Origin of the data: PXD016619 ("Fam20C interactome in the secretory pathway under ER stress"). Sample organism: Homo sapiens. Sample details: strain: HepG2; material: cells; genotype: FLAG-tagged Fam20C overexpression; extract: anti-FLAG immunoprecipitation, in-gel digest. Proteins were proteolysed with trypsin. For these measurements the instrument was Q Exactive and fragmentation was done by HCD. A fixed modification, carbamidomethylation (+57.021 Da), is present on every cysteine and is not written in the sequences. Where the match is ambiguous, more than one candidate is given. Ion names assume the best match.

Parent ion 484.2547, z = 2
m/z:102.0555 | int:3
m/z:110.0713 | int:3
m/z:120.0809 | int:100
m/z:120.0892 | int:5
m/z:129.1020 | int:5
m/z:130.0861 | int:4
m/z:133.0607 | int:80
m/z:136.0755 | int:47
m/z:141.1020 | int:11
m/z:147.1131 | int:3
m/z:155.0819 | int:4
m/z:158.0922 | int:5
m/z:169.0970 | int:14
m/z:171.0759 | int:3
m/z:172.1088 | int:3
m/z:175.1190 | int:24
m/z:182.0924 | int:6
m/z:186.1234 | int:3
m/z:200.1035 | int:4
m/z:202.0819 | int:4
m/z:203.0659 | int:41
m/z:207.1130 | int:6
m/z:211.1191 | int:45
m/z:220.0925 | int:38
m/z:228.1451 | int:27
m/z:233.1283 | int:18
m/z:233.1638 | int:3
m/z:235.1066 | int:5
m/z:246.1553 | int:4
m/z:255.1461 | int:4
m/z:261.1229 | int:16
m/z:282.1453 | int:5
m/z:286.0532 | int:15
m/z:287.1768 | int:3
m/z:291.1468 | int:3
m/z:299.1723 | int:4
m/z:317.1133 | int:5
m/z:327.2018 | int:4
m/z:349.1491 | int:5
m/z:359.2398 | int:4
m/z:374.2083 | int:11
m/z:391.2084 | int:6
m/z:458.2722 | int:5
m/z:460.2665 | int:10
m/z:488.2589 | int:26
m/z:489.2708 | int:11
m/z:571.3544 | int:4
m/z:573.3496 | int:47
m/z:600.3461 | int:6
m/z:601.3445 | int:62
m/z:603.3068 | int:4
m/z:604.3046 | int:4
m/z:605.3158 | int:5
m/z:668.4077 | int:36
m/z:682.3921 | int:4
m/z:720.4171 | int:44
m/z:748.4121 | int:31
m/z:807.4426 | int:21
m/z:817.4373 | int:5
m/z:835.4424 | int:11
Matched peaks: 120.0809 is Imm-F, 133.0607 is y1, 136.0755 is Imm-Y, 202.0819 is y2-H2O, 203.0659 is y2-NH3, 207.1130 is internal FS-CO, 211.1191 is b2-NH3, 220.0925 is y2, 228.1451 is b2, 233.1283 is internal PY-CO, 235.1066 is internal FS, 261.1229 is internal PY, 349.1491 is y3-H2O, 374.2083 is internal PYL, 460.2665 is a4, 488.2589 is b4, 573.3496 is a5, 601.3445 is b5, 720.4171 is a6, 748.4121 is b6, 817.4373 is b7-H2O, 835.4424 is b7
Proposed sequence: ARPYLFSN
Chance of being right: 98%
Elemental formula: C45H66N12O12; Calculated monoisotopic mass: 966.4923 Da; Intensity explained: 72%; Cleavages seen: 5 of 7; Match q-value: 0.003; Protein's organism: Homo sapiens; Order taken from the database: A1-R2, P3-Y4